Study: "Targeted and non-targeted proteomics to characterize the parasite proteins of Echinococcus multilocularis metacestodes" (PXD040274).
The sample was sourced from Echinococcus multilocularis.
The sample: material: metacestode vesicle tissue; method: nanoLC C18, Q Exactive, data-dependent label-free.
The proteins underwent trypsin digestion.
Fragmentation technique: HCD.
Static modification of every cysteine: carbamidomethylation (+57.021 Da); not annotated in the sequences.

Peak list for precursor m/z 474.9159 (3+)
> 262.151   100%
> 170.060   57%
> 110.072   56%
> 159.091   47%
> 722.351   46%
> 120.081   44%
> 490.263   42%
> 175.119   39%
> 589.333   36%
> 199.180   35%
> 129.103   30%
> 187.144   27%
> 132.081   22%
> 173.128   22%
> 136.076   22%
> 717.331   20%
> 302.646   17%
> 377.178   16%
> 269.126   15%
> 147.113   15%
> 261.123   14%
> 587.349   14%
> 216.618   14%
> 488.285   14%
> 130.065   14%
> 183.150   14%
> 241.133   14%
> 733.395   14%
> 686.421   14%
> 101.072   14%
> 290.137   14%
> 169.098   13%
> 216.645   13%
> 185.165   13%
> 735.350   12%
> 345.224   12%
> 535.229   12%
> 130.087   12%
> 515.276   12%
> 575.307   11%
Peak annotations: 110.072: imm H, 175.119: y1, 262.151: y2, 269.126: internal PNG, 377.178: y3, 490.263: y4, 515.276: b10-17^2, 535.229: b5, 589.333: y5, 717.331: b7-18, 735.350: b7
Ranked matches:
1. EHPNGVTVVLDSR, 99%
Mods: none
Formula: C60H99N19O21
Calculated monoisotopic mass: 1421.7263 Da
Error: -0.3 ppm
Matched intensity: 37%
Bond coverage: 7 of 12
Source protein: Synaptic vesicle membrane protein VAT 1 (EmuJ_000935200, A0A068YH49)
Residues: 261-273